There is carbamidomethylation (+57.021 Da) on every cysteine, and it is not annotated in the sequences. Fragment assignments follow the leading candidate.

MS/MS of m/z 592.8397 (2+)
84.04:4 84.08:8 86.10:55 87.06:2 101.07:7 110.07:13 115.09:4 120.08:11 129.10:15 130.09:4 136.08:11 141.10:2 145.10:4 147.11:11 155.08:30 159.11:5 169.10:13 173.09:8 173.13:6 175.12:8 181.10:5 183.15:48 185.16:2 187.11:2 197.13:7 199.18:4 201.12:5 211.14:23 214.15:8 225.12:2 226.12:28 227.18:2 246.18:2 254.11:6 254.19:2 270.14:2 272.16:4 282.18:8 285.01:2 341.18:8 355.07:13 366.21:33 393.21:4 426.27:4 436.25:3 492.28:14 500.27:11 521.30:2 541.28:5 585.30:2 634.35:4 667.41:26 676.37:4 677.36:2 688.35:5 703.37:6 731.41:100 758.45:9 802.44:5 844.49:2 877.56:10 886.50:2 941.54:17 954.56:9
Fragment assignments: 84.08 -> imm. K-NH3, 86.10 -> imm. L/I, 129.10 -> y1-H2O, 130.09 -> y1-NH3, 141.10 -> int(AP-CO), 145.10 -> a2, 147.11 -> y1, 155.08 -> b2-H2O, 169.10 -> int(AP), 173.09 -> b2, 183.15 -> int(PI-CO), 211.14 -> int(PI), 226.12 -> b3-H2O, 246.18 -> y2, 270.14 -> int(TAP), 282.18 -> int(API), 341.18 -> b4, 366.21 -> y7²⁺, 393.21 -> y3, 436.25 -> b5-H2O, 585.30 -> int(PGALM[Oxidation]V), 634.35 -> y6, 667.41 -> y7-CH4SO, 731.41 -> y7, 844.49 -> y8, 941.54 -> y9
Hits:
1. ATAPIPGALM[Oxidation]VK: 99%
Modified residues: oxidation on M10; Chemical formula: C53H93N13O15S; Calculated mass: 1183.6635 Da; Precursor error: +1.2 ppm; Explained intensity: 67%; Cleavages seen: 8 of 11; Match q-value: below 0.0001

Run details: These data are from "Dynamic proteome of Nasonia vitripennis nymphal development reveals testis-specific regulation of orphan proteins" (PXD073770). The sample material stems from Nasonia vitripennis. The protease here was trypsin. The mass spectrometer used for acquisition was Q Exactive HF.